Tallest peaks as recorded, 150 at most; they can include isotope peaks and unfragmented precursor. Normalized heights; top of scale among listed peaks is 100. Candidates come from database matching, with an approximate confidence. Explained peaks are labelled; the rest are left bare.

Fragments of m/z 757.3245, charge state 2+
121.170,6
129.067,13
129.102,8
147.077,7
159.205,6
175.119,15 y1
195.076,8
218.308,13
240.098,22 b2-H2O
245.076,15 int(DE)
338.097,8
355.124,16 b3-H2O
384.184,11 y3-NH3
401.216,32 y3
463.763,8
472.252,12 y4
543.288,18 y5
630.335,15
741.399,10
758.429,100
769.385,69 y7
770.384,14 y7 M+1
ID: EQDEQDPEAAPER (prob. 90%)
Mods: none
Chemical formula: C60H92N18O28
Calculated mass: 1512.6328 Da
Matched intensity: 53%
Backbone bonds with an ion: 5 of 12
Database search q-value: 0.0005

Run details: The proteins had been digested by trypsin. The measurements were made on Q Exactive HF.